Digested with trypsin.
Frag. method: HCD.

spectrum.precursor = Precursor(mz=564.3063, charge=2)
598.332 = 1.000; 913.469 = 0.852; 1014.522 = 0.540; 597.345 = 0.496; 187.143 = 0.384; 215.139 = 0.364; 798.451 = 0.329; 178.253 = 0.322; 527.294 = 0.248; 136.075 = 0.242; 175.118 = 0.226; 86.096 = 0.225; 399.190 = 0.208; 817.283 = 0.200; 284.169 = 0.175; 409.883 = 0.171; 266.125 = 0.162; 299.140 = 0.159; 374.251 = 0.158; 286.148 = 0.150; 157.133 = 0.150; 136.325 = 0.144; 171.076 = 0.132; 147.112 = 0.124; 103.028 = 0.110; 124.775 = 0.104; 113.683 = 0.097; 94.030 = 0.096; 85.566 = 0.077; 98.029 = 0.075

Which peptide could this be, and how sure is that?
ITDSIATAAHK
Certainty: 0.99

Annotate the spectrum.
immonium L/I	86.10
y1	147.11
a2	187.14
b2	215.14
y2	284.17
b4-H2O	399.19
y5	527.29
y6	598.33
y8	798.45
y9	913.47
y10	1014.52

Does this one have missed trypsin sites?
None present.

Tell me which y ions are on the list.
y1, y2, y5, y6, y8, y9 and y10.

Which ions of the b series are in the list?
b2.